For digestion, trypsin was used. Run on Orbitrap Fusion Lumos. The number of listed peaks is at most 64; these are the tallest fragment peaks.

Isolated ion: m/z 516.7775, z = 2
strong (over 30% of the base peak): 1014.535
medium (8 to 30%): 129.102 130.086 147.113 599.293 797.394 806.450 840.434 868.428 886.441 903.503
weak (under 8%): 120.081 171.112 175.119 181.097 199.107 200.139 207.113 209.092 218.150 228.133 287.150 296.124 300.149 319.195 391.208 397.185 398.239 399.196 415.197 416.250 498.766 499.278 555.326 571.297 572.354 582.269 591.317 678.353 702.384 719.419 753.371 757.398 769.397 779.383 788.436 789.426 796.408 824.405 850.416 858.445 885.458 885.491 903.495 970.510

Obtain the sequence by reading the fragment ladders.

Precursor: m/z 516.7775; charge: 2+; neutral mass: 1031.540 Da.

Here is the y series, read from the C-terminus and starting from water plus a proton (19.018):
y1 147.113: +128.095 = K
y2 218.150: +71.037 = A
y3 319.195: +101.045 = T
y4 416.250: +97.055 = P
y5 572.354: +156.104 = R
y6 719.419: +147.065 = F
y7 806.450: +87.031 = S
y8 903.503: +97.053 = P
Taking the last y ion from MH+ leaves 129.04 = E

The peptide assignment is EPSFRPTAK, for which the calculated mass is 1031.540 Da.

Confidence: 0.99
Matched peaks:
y1 147.113
y2 218.150
y3 319.195
y4 416.250
y5 572.354
y6 719.419
y7 806.450
y8 903.503
b8 886.441
y1-H2O 129.102
y1-NH3 130.086
y2-H2O 200.139
y4-H2O 398.239
y5-NH3 555.326
y7-H2O 788.436
y7-NH3 789.426
y8-H2O 885.491
b2-H2O 209.092
b3-H2O 296.124
b5-H2O 599.293
b5-H2O^2 300.149
b7-H2O 797.394
b7-H2O^2 399.196
b8-H2O 868.428
a2 199.107
a8 858.445
internal SFR 391.208
imm. F 120.081